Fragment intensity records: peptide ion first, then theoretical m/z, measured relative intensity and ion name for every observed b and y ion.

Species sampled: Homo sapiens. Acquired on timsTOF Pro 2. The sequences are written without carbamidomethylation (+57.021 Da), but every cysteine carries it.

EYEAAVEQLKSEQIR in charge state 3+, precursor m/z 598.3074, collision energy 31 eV
293.1132 39 b2
422.1558 41 b3
493.1929 11 b4
501.2906 70 y8²⁺
545.3042 20 y4
565.8118 72 y9²⁺
615.3461 53 y10²⁺
632.3362 24 y5
650.8646 48 y11²⁺
686.3832 100 y12²⁺
750.9045 42 y13²⁺
760.4312 56 y6
832.4362 33 y14²⁺
873.5153 57 y7
920.3996 17 b8
1001.5738 33 y8
1130.6165 17 y9
1229.6848 6 y10
1300.7219 6 y11

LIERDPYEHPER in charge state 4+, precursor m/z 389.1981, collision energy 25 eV
401.2143 100 y3
464.2196 62 y7²⁺
538.2732 21 y4
599.7836 62 y9²⁺
627.3461 21 b5
667.3158 80 y5
830.3792 60 y6
927.4319 56 y7

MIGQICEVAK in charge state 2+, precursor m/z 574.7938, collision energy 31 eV
317.2183 21 y3
430.2119 15 b4
446.2609 10 y4
543.2960 18 b5
606.2916 39 y5
719.3756 34 y6
847.4342 18 y7
904.4557 100 y8
1017.5397 28 y9

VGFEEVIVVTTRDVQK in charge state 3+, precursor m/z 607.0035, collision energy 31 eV
304.1656 27 b3
645.3679 41 y5
693.9012 50 y12²⁺
746.4155 30 y6
758.4225 100 y13²⁺
831.9567 54 y14²⁺
847.4632 41 y7
860.4674 56 y15²⁺
946.5316 57 y8
1045.6000 27 y9

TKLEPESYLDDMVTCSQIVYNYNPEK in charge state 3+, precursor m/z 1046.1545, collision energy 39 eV
373.2082 41 y3
472.2766 49 b4
487.2511 100 y4
570.2902 55 y9²⁺
634.3195 54 y10²⁺
650.3144 44 y5
677.8355 55 y11²⁺
698.3719 35 b6
764.3574 52 y6
808.3747 28 y13²⁺
927.4207 47 y7
935.4159 20 b16²⁺
948.4673 32 b8
999.4452 38 b17²⁺
1026.4891 33 y8
1055.9872 56 b18²⁺
1105.5214 51 b19²⁺
1139.5731 27 y9
1176.5782 22 b10
1187.0531 23 b20²⁺
1220.0458 15 y20²⁺
1244.0746 34 b21²⁺
1291.6052 41 b11
1325.6062 33 b22²⁺
1422.6458 38 b12

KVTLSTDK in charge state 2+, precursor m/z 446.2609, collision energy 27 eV
329.2183 42 b3
442.3024 39 b4
450.2195 72 y4
529.3344 32 b5
563.3035 73 y5
664.3512 100 y6
745.4091 36 b7
763.4196 16 y7

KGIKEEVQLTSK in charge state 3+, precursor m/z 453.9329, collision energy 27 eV
335.1925 100 y3
427.3027 95 b4
448.2766 93 y4
513.3031 69 b9²⁺
576.3351 65 y5
675.4036 80 y6
685.3879 29 b6
804.4462 57 y7
912.5149 36 b8
933.4888 65 y8

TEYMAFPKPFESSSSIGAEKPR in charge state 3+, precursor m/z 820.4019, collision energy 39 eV
231.0975 91 b2
300.6768 100 y5²⁺
385.7296 50 y7²⁺
394.1609 40 b3
429.2456 60 y8²⁺
525.2014 36 b4
657.3679 74 y6
671.3128 49 b11²⁺
743.3069 50 b6
746.3755 42 y14²⁺
770.4519 59 y7
810.4230 53 y15²⁺
857.4839 49 y8
858.9494 95 y16²⁺
901.9189 63 b16²⁺
930.4296 60 b17²⁺
932.4836 94 y17²⁺
944.5160 42 y9
968.0021 44 y18²⁺
1033.5225 80 y19²⁺
1115.0541 50 y20²⁺
1118.5801 22 y11
1491.7438 55 y14

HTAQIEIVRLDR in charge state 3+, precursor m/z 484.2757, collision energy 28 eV
239.1139 31 b2
329.7034 28 y5²⁺
386.2454 28 y6²⁺
403.2299 2 y3
438.2096 42 b4
450.7667 25 y7²⁺
507.3087 22 y8²⁺
551.2936 10 b5
571.3380 27 y9²⁺
606.8566 25 y10²⁺
638.8541 23 b11²⁺
657.3804 100 y11²⁺
658.3995 23 y5
680.3362 13 b6
771.4835 9 y6
900.5261 11 y7
1013.6102 9 y8
1141.6688 7 y9

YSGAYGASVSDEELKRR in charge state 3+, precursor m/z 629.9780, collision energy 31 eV
251.1026 13 b2
308.1241 11 b3
379.1612 19 b4
415.7458 14 y6²⁺
572.3991 9 y4
609.8255 12 y10²⁺
645.3441 24 y11²⁺
673.8548 82 y12²⁺
701.4417 11 y5
755.3864 29 y13²⁺
790.9050 15 y14²⁺
819.4157 100 y15²⁺
830.4843 19 y6
862.9318 42 y16²⁺
1032.5432 9 y8
1218.6437 11 y10
1289.6808 14 y11
1346.7023 7 y12

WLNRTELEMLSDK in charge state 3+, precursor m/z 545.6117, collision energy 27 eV
262.1397 77 y2
349.1718 69 y3
400.7061 55 b6²⁺
414.2136 37 b3
462.2558 48 y4
587.2897 45 b9²⁺
668.3323 49 y11²⁺
687.3477 48 b11²⁺
722.3389 32 y6
724.8743 100 y12²⁺
800.4050 62 b6
835.4230 36 y7
913.4890 20 b7
964.4656 49 y8
1042.5316 56 b8

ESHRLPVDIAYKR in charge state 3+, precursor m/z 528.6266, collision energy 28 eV
303.2139 33 y2
354.1408 25 b3
360.6930 34 b6²⁺
410.2272 29 b7²⁺
466.2773 33 y3
467.7407 30 b8²⁺
481.2769 32 y8²⁺
510.2419 36 b4
537.3143 91 y4
615.8695 34 y10²⁺
623.3260 28 b5
650.3984 72 y5
684.3989 42 y11²⁺
705.3804 28 b12²⁺
727.9150 32 y12²⁺
765.4254 100 y6
819.4471 44 b7
864.4938 73 y7
934.4741 34 b8
961.5466 27 y8
1074.6306 13 y9
1118.5953 23 b10

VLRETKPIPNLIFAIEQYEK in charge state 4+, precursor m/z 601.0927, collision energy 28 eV
439.2187 29 y3
469.2951 86 b8²⁺
517.8215 100 b9²⁺
567.2773 40 y4
574.8430 73 b10²⁺
599.3511 90 b5
631.3850 46 b11²⁺
687.9270 66 b12²⁺
696.3199 69 y5
796.9798 86 b14²⁺
809.4039 27 y6
880.4411 24 y7
1027.5095 43 y8
1063.6040 47 b18²⁺
1148.6786 45 b10